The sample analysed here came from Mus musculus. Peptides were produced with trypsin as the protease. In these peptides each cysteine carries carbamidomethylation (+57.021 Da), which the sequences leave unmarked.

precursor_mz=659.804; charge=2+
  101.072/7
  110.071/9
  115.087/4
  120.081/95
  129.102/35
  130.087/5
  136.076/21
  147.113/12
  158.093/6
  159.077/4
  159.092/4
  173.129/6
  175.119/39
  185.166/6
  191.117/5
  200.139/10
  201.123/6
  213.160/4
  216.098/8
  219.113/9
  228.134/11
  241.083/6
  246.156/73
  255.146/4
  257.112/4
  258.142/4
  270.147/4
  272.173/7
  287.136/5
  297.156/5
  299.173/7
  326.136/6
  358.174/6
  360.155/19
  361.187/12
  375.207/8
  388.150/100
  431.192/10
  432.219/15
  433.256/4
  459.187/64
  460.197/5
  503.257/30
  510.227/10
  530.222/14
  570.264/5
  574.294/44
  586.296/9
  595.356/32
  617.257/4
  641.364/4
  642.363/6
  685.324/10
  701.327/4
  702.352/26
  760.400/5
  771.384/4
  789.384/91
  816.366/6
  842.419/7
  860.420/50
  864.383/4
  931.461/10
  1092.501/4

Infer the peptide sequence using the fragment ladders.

The precursor appears at m/z 659.804 with charge 2+; its neutral mass is 1317.593 Da.

The y-ion series, read from the C-terminus, with a start of 19.018 (water plus a proton):
y1 175.119: +156.101 = R
y2 246.156: +71.037 = A
y? 432.219: +186.063 = a mass that would fit W, or A + D, or E + G
y? 503.257: +71.038 = A
y? 574.294: +71.037 = A
y? 702.352: +128.058 = Q
y? 789.384: +87.032 = S
y? 860.420: +71.036 = A
y? 931.461: +71.041 = A
Taking the last y ion from MH+ leaves 387.14 = a gap, not read here

b series | from N-terminus | start H+ (1.007):
b? 241.083: +240.076 = a gap, not read here
b? 388.150: +147.067 = F
b? 459.187: +71.037 = A
b? 530.222: +71.035 = A
b? 617.257: +87.035 = S

Result: [gap 240.076]FAASQAA[gap 186.063]AR, incomplete where a mass is shown.

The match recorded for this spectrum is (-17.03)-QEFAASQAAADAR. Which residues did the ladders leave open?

240.076: (-17.03)-QE, 240.075 by calculation
186.063: AD, 186.064 by calculation
The peptide's calculated mass is 1317.595 Da.

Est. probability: 0.99
Annotation:
| m/z | ion |
|---|---|
| 101.072 | Imm-Q |
| 120.081 | Imm-F |
| 158.093 | y1-NH3+ |
| 159.077 | AS internal |
| 175.119 | y1+ |
| 191.117 | FA-CO internal |
| 216.098 | SQ internal |
| 219.113 | FA internal |
| 241.083 | b2+ |
| 246.156 | y2+ |
| 287.136 | ASQ internal |
| 358.174 | AASQ internal |
| 360.155 | a3+ |
| 388.150 | b3+ |
| 431.192 | a4+ |
| 432.219 | y4+ |
| 459.187 | b4+ |
| 503.257 | y5+ |
| 530.222 | b5+ |
| 574.294 | y6+ |
| 617.257 | b6+ |
| 685.324 | y7-NH3+ |
| 702.352 | y7+ |
| 789.384 | y8+ |
| 860.420 | y9+ |
| 931.461 | y10+ |